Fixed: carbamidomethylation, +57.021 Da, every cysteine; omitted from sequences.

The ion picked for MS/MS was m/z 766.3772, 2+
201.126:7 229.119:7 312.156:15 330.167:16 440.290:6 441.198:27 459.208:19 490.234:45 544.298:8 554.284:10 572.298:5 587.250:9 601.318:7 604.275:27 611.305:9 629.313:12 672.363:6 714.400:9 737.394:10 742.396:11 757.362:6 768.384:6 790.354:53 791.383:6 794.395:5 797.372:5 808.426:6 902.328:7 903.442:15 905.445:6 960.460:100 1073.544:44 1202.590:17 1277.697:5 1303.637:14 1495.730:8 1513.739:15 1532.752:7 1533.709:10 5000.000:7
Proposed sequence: DLTELGLWNPDMK
Estimated probability: 99%
Modified residues: none
Elemental formula: C68H106N16O22S
Calculated monoisotopic mass: 1530.7388 Da
Share of listed intensity explained: 81%
Measured neutral mass: 1530.740 Da
Order taken from the database: D1-L2, P10-K13
Peaks accounted for: 201.126 a2 | 229.119 b2 | 312.156 b3-H2O | 330.167 b3 | 441.198 b4-H2O | 459.208 b4 | 490.234 y4 | 544.298 a5 | 554.284 b5-H2O | 572.298 b5 | 587.250 y5-NH3 | 601.318 a6 | 604.275 y5 | 611.305 b6-H2O | 629.313 b6 | 714.400 a7 | 742.396 b7 | 757.362 precursor-H2O 2+ | 790.354 y6 | 903.442 y7 | 960.460 y8 | 1073.544 y9 | 1202.590 y10 | 1303.637 y11

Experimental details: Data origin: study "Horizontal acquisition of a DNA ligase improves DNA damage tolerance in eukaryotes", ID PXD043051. Sample species: Adineta vaga. Sample conditions: material: whole animal soluble protein extract. The proteins had been digested by trypsin. Analysis was carried out on timsTOF Pro.